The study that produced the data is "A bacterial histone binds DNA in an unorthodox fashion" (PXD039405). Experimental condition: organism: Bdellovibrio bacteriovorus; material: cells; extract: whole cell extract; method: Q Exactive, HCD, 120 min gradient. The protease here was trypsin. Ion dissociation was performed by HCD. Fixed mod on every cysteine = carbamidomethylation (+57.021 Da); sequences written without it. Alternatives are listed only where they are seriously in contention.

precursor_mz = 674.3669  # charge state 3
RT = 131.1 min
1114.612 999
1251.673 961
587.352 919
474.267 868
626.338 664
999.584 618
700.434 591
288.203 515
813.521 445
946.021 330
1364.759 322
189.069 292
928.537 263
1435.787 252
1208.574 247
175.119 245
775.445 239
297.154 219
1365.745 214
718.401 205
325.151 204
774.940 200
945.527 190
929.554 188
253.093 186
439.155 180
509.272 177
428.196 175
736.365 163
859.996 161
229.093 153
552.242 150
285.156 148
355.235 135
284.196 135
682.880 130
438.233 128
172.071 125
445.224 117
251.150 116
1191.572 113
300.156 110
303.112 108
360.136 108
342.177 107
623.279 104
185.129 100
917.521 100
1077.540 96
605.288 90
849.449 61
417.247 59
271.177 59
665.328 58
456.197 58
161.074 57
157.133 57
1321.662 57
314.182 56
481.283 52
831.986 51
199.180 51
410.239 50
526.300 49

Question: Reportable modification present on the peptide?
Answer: No modifications to list.

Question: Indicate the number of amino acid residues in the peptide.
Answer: A total of 19 residues.

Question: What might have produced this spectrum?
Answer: MGNGLLAIHDADILLGELR (confidence 0.99)

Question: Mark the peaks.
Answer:
y10 1114.612
y11 1251.673
y5 587.352
y4 474.267
y11++ 626.338
y9 999.584
y6 700.434
y2 288.203
y7 813.521
y18++ iso1 946.021
y12 1364.759
b2 189.069
y8 928.537
y13 1435.787
b12 1208.574
y1 175.119
y14++ iso1 775.445
y13++ 718.401
y14++ 774.940
y18++ 945.527
internal HD 253.093
internal HDAD 439.155
y16++ 859.996
internal GNG 229.093
internal NGL 285.156
internal GLLA 355.235
internal GLL 284.196
y12++ 682.880
internal GN 172.071
internal IH 251.150
internal ADI 300.156
b3 303.112
b4 360.136
internal GNGL 342.177
internal LA 185.129
y3 417.247
y2-NH3 271.177
b5-NH3 456.197
a2 161.074
internal LA-CO 157.133
b13 1321.662

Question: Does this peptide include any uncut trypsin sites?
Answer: It has none.

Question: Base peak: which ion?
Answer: Peak at m/z 1114.612, assigned y10: the last 10 residues (DADILLGELR), charge 1+.